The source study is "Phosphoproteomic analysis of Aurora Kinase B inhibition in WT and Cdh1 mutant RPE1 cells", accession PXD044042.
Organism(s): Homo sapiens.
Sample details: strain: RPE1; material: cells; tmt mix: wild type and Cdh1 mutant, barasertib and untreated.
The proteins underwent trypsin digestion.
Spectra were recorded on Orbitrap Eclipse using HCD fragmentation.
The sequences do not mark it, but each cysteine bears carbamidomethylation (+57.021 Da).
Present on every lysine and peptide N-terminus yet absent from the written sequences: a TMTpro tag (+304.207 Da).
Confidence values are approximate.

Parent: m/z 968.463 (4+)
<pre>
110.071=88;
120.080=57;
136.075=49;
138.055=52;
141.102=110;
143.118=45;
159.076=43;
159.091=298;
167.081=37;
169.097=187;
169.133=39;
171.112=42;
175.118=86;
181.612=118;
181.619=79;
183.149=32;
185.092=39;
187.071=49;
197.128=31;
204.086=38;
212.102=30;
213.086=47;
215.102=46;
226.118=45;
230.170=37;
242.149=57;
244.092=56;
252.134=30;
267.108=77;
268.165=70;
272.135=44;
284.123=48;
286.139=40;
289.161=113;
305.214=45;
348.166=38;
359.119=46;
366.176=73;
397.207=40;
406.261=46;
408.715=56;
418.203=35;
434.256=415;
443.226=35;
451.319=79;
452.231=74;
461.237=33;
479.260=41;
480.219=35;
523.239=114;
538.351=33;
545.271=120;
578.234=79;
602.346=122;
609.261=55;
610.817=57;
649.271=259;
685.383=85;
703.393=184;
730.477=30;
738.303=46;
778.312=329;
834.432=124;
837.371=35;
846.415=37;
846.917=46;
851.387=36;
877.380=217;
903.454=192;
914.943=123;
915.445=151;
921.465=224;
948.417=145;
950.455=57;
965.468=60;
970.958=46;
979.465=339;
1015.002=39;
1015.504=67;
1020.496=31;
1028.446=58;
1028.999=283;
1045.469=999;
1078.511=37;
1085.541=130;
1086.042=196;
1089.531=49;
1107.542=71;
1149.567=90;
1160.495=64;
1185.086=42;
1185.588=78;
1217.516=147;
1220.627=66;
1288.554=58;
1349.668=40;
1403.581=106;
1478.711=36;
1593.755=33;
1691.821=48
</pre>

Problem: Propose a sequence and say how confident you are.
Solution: {"EPATMSWLEENVHEVLQAVDAGDPAVEACENR": "high, 99%"}

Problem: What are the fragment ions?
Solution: y1 = 175.118; y2 = 289.161; y3 = 418.203; y4 = 578.234; y5 = 649.271; y6 = 778.312; y7 = 877.380; y8 = 948.417; y9 = 1045.469; y9++ = 523.239; y10 = 1160.495; y11 = 1217.516; y11++ = 609.261; y12 = 1288.554; y13 = 1403.581; b1 = 434.256; b3 = 602.346; b4 = 703.393; b5 = 834.432; b6 = 921.465; b7 = 1107.542; b8 = 1220.627; b9 = 1349.668; b10 = 1478.711; b12 = 1691.821; b13++ = 914.943; b14++ = 979.465; b15++ = 1028.999; b16++ = 1085.541; b17++ = 1149.567; b18++ = 1185.086; y2-NH3 = 272.135; y9-NH3 = 1028.446; b4-H2O = 685.383; b6-H2O = 903.454; b7-H2O = 1089.531; b14-NH3++ = 970.958; a1 = 406.261; PA-CO internal = 141.102; AV-CO internal = 143.118; DA-CO internal = 159.076; PA internal = 169.097; AV internal = 171.112; DP-CO internal = 185.092; DA internal = 187.071; DP internal = 213.086; VD internal = 215.102; LQ internal = 242.149; EN internal = 244.092; HE internal = 267.108; PAV internal = 268.165; DPA internal = 284.123; AVD internal = 286.139; VHE-H2O internal = 348.166; DAGD internal = 359.119; VHE internal = 366.176; PAVE internal = 397.207; HEVL internal = 479.260; ENVH internal = 480.219; Imm-H = 110.071; Imm-W = 159.091; cleaved tag = 305.214; b13++ isotope = 915.445; b16++ isotope = 1086.042; b18++ isotope = 1185.588

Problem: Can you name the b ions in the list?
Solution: b1, b3, b4, b5, b6, b7, b8, b9, b10, b12, b13, b14, b15, b16, b17 and b18.

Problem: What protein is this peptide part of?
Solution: Ribosome quality control complex subunit TCF25 (TCF25, Q9BQ70), residues 512 to 543.

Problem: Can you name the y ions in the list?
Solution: y1, y2, y3, y4, y5, y6, y7, y8, y9, y10, y11, y12 and y13.